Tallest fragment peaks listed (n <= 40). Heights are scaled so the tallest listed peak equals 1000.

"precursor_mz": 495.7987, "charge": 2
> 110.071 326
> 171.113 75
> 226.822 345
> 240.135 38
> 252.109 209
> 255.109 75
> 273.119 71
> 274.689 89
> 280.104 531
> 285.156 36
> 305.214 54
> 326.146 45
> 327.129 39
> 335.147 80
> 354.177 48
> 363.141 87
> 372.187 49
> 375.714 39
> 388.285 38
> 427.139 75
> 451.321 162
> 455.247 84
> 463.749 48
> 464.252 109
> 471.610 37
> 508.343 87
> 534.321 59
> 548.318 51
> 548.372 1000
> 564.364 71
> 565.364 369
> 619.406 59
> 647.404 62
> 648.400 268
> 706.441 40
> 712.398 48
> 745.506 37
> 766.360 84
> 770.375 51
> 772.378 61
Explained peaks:
  171.113 b2
  255.109 internal-ANS-H2O
  273.119 internal-ANS
  285.156 b3
  305.214 tag ion
  354.177 b4-H2O
  372.187 b4
  451.321 y1
  548.372 y2
  619.406 y3
  706.441 y4
Sequence: VANSAPK[TMTpro]
Estimated confidence: 0.98
Elemental formula: C37[13C]7H76N10[15N]2O13 | Intensity explained: 33% | Backbone bonds with an ion: 5 of 6 | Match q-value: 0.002 | From protein: ABC-type Dipeptide transport protein, periplasmic (dppA, Q6MQU9) | Location: 278-284 | Measured neutral mass: 989.583 Da | Residues whose order the peaks leave open: V1-A2

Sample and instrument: Proteins were cut into peptides with trypsin. The mass spectrometer was Orbitrap Fusion Lumos.